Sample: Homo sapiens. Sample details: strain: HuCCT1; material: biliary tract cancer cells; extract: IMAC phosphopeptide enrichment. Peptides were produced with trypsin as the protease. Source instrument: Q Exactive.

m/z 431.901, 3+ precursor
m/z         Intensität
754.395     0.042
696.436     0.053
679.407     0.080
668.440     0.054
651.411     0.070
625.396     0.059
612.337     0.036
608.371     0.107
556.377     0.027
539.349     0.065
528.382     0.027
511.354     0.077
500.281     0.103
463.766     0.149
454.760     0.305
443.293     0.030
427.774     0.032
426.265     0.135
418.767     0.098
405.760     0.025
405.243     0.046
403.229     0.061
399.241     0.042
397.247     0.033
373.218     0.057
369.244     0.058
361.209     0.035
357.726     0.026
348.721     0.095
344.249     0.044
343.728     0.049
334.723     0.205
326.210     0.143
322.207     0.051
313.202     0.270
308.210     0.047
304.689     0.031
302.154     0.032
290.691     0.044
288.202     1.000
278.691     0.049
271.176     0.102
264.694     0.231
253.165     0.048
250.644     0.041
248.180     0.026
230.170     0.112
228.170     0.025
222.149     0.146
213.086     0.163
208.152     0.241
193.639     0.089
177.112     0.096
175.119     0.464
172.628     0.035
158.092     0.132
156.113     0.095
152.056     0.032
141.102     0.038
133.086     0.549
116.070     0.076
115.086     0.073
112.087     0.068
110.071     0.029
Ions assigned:
mz,ion
112.087,imm(R-NH3)
158.092,y1-NH3
175.119,y1
193.639,b1 2+
213.086,int(PD)
222.149,b2 2+
230.170,intact tag
250.644,y4 2+
271.176,y2-NH3
278.691,b3 2+
288.202,y2
313.202,b4-H3PO4 2+
348.721,b5-H3PO4 2+
397.247,b6-H3PO4 2+
399.241,prec-H3PO4 3+
403.229,y3
426.265,b2-NH3
443.293,b2
454.760,b7-H3PO4 2+
500.281,y4
528.382,a3
539.349,b3-NH3
556.377,b3
625.396,b4-H3PO4
696.436,b5-H3PO4
Suggested sequence: [+229.1629]-RGLS[+79.9663]APDLR (very high)
Modifications: a TMT 6/10/11-plex tag on the N-terminus and phosphorylation on S4
Theoretical neutral mass: 1292.6805 Da
Cleavages seen: 7 of 8
Taxon: Homo sapiens
Termini: one end was not made by the enzyme